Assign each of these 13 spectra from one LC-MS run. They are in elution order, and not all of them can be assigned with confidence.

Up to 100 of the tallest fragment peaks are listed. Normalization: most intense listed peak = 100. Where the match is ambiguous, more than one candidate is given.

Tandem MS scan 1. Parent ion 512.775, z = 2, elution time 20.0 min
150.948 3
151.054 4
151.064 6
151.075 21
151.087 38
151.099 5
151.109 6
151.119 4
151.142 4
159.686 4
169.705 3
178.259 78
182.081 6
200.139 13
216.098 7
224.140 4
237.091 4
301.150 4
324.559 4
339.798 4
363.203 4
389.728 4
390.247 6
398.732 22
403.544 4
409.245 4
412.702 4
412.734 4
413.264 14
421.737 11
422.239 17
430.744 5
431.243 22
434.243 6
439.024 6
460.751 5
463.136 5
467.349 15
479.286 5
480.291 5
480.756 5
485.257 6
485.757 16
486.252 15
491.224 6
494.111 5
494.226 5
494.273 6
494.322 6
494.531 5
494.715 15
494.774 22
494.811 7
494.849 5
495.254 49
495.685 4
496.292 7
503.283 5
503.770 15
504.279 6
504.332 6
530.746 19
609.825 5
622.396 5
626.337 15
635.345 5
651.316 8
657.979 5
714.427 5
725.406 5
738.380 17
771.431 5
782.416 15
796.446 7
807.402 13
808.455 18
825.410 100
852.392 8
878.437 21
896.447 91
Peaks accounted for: nothing assigned
Potential peptides: unassigned

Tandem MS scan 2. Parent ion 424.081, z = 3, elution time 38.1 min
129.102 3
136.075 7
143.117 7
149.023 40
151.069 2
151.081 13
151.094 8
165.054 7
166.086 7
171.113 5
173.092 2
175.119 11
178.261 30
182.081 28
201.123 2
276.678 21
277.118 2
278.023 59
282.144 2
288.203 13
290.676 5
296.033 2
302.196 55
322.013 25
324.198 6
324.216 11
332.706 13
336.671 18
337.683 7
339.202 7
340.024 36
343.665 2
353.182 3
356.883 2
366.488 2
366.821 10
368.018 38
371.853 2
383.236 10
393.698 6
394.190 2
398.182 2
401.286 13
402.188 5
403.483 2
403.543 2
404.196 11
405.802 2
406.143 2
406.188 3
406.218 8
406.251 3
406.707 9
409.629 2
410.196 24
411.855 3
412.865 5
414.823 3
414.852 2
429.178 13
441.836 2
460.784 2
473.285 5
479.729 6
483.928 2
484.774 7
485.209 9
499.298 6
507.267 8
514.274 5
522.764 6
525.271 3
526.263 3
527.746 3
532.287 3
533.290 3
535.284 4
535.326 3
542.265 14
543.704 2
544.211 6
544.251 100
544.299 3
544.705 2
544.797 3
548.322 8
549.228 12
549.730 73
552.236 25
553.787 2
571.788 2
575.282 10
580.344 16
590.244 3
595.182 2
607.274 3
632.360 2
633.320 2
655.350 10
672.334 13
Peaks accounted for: nothing assigned
Potential peptides: no reliable match

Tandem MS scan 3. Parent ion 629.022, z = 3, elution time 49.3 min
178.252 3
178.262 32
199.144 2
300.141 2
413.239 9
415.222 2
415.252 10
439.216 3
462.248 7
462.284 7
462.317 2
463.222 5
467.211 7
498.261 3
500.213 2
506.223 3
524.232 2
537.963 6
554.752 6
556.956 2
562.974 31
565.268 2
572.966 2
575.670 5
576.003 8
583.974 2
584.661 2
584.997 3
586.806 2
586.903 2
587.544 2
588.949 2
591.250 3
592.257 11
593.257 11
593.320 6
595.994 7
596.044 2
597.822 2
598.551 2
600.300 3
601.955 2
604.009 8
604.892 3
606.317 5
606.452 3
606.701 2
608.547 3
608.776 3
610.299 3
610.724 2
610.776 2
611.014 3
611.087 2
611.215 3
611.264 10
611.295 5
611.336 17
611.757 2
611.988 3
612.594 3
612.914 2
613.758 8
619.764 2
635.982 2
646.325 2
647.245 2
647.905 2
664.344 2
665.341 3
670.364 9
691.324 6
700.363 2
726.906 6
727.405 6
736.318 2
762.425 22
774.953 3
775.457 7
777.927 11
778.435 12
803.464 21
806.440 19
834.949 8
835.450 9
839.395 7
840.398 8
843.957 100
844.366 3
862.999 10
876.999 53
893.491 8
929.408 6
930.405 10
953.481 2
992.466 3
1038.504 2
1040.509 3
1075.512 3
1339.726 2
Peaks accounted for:
199.14 b2
500.21 y5
562.97 y15+++
595.99 y16+++
606.32 y11++
670.36 y12++
726.91 y13++
727.41 y13++ M+1
762.43 y14++
774.95 b13++
803.46 b14++
834.95 y15-H2O++
835.45 y15-NH3++
843.96 y15++
877.00 b15++
893.49 y16++
1038.50 y10-NH3
1339.73 y12
Potential peptides:
1. VVYALKRQGRTLYGFGG	0.99
Calculated monoisotopic mass: 1884.0370 Da | Explained intensity: 42% | Protein's organism: Homo sapiens

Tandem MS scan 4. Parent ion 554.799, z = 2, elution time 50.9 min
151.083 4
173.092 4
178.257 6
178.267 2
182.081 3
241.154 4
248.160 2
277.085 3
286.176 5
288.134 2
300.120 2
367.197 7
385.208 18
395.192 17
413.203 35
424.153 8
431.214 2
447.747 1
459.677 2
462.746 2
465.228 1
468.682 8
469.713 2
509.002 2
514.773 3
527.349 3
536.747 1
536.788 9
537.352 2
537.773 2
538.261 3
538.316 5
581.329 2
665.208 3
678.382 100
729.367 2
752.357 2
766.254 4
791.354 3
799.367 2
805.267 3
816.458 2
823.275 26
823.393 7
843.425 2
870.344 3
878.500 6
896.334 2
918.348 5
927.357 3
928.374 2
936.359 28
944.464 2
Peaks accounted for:
248.16 y2
300.12 b3-H2O
385.21 int. SLPS
413.20 b4-H2O
431.21 b4
581.33 y5
678.38 y6
843.43 b8-H2O
878.50 y8
944.46 b9-H2O
Potential peptides:
1. ETSLPSFVTK	0.90
Calculated monoisotopic mass: 1107.5812 Da | Explained intensity: 45% | Protein's organism: Homo sapiens

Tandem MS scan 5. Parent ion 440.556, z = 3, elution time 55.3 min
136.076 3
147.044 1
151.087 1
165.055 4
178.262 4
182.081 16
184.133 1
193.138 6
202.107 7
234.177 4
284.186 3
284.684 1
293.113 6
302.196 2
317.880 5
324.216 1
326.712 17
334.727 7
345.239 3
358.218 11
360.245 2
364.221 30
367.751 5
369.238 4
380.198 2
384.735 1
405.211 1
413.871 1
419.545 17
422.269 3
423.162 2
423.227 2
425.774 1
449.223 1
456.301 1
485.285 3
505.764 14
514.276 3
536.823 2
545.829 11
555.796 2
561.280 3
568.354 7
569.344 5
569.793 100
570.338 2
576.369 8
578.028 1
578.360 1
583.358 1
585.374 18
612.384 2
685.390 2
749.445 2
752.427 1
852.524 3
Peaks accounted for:
136.08 immonium Y
182.08 y1
293.11 y2-NH3
405.21 y3-H2O
423.23 y3
449.22 b7++
505.76 b8++
561.28 b9-NH3++
569.79 b9++
Potential peptides:
1. TFFHHINLQY	0.80

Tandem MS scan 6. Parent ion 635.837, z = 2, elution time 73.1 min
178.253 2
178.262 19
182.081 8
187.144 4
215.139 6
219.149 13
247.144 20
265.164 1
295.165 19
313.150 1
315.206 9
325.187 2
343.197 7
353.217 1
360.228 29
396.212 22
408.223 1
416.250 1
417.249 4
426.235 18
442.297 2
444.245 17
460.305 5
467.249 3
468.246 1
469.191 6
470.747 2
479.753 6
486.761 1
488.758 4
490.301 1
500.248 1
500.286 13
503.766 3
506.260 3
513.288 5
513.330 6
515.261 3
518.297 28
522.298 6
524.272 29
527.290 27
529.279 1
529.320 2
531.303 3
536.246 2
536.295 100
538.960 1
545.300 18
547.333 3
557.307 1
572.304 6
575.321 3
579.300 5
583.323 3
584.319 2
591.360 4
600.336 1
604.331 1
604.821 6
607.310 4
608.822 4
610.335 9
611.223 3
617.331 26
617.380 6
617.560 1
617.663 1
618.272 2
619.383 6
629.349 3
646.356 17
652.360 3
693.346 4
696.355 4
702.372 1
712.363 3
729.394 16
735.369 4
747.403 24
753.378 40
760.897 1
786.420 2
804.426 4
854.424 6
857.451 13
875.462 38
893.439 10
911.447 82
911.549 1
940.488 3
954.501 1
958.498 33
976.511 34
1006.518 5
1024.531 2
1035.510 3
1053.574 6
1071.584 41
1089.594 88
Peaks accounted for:
182.08 y1
187.14 int. TL-CO
215.14 int. TL
219.15 a2
247.14 b2
295.17 y2
343.20 int. GATL
360.23 b3
396.21 y3
417.25 b4
467.25 y4
490.30 a5
500.29 b5-H2O
506.26 y5-H2O
518.30 b5
524.27 y5
557.31 b6-H2O
575.32 b6
607.31 y6-H2O
646.36 b7
696.36 y7
729.39 b8-H2O
735.37 y8-H2O
747.40 b8
753.38 y8
786.42 b9-H2O
804.43 b9
854.42 y9
857.45 b10-H2O
875.46 b10
893.44 y10-H2O
911.45 y10
958.50 b11-H2O
976.51 b11
1006.52 y11-H2O
1024.53 y11
1071.58 b12-H2O
1089.59 b12
Potential peptides:
1. VFIGTGATGATLY	0.99
Calculated monoisotopic mass: 1269.6605 Da | Explained intensity: 63% | Protein's organism: Homo sapiens

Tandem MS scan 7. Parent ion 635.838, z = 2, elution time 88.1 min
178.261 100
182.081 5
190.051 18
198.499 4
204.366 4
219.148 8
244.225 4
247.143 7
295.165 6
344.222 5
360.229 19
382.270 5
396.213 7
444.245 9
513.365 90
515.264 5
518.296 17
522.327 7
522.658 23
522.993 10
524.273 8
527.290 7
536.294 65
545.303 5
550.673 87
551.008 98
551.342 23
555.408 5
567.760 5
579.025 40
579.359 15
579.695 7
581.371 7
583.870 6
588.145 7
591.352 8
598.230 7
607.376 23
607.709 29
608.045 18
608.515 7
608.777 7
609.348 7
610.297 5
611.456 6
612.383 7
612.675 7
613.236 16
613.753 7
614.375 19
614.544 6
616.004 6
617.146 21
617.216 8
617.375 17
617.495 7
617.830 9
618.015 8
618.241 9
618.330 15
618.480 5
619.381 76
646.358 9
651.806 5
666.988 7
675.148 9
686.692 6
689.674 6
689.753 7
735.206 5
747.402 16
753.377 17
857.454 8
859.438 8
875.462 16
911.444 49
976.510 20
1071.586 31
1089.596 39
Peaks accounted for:
182.08 y1
219.15 a2
247.14 b2
295.17 y2
360.23 b3
396.21 y3
518.30 b5
524.27 y5
646.36 b7
747.40 b8
753.38 y8
857.45 b10-H2O
875.46 b10
911.44 y10
976.51 b11
1071.59 b12-H2O
1089.60 b12
Potential peptides:
1. VFIGTGATGATLY	0.99
Calculated monoisotopic mass: 1269.6605 Da | Explained intensity: 21% | Protein's organism: Homo sapiens

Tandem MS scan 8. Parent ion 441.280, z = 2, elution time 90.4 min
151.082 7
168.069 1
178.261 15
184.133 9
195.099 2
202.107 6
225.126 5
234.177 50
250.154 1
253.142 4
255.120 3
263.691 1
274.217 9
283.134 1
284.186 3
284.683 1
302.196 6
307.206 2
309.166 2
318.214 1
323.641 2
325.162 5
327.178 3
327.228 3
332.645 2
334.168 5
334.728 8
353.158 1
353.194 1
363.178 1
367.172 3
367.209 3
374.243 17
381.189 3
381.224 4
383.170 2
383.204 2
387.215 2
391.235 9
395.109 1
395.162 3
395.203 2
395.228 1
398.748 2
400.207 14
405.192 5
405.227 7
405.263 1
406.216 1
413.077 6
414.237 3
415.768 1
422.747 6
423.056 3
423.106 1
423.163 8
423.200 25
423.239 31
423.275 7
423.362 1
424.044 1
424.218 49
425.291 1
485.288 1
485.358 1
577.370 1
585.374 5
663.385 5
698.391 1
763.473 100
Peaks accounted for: nothing assigned
Potential peptides: unidentified

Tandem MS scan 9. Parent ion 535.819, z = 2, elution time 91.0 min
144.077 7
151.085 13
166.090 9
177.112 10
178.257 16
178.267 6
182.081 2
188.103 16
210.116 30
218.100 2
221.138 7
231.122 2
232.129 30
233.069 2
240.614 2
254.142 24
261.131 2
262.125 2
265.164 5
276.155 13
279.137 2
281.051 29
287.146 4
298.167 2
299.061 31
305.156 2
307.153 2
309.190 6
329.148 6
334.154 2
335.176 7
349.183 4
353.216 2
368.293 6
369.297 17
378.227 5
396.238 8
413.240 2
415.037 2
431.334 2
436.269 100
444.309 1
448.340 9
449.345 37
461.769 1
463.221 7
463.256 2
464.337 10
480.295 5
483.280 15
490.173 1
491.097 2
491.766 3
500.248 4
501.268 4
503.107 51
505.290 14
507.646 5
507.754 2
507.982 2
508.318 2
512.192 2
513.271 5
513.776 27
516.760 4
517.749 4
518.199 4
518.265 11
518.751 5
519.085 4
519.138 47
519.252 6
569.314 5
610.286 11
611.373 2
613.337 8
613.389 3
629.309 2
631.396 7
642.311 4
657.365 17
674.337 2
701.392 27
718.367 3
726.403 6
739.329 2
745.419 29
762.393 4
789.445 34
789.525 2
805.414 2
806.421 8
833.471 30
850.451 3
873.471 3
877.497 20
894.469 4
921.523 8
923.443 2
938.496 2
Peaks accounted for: nothing assigned
Potential peptides: no confident match

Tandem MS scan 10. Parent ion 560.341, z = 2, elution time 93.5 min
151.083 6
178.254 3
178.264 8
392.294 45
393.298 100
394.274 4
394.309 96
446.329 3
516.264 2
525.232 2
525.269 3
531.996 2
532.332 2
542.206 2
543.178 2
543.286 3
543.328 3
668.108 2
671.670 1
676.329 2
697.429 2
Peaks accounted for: nothing assigned
Potential peptides: no confident match

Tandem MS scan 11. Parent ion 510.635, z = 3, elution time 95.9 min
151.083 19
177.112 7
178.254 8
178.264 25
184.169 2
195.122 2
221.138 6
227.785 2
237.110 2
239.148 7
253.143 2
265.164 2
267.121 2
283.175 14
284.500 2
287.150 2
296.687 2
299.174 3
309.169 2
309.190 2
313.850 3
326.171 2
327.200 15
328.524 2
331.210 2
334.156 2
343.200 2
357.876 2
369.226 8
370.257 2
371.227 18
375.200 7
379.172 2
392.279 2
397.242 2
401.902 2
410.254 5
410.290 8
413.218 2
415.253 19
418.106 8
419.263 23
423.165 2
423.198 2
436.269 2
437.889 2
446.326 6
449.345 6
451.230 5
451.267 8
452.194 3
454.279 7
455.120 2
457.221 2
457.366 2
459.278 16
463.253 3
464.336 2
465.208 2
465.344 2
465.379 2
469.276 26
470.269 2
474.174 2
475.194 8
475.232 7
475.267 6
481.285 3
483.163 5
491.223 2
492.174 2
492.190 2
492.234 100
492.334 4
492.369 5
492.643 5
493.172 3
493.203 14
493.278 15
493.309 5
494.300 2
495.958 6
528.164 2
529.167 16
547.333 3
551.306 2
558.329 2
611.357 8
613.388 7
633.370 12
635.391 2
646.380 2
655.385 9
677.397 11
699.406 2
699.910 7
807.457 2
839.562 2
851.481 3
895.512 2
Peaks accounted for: nothing assigned
Potential peptides: no confident match

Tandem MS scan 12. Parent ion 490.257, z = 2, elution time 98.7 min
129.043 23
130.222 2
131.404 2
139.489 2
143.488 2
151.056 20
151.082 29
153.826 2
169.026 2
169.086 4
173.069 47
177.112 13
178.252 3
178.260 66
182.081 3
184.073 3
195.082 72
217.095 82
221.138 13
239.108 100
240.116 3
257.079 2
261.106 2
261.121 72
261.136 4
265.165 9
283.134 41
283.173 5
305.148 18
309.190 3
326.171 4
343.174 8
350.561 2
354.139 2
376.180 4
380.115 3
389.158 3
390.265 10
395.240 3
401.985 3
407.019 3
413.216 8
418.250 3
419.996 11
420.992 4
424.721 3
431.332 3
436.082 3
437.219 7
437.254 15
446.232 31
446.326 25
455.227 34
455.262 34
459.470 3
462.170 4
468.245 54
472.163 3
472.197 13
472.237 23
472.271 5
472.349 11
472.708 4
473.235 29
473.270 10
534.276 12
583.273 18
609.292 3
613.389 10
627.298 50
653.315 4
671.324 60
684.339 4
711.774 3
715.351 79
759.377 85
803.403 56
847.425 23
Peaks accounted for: nothing assigned
Potential peptides: none found

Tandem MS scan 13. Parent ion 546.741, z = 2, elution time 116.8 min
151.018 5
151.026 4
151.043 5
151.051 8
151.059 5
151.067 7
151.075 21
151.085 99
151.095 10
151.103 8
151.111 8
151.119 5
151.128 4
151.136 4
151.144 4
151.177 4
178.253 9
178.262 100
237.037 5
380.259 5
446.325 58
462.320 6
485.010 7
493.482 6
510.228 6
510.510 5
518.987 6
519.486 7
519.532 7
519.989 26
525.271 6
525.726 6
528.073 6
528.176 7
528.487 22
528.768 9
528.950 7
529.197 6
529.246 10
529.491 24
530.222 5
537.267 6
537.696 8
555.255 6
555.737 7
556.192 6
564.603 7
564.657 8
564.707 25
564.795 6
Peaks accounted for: nothing assigned
Potential peptides: unknown

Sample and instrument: The origin of the sample is Homo sapiens. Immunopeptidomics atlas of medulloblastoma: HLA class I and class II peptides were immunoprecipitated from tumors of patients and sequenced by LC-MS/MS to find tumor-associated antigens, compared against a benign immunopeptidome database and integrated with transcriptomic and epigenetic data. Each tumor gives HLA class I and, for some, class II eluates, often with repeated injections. The sample: material: brain tumor tissue; clinical group: medulloblastoma; extract: HLA class I immunoprecipitation (W6/32). Which protease was used? None; the peptides were measured undigested. The measurements used Orbitrap Fusion Lumos as the mass spectrometer and CID for fragmentation.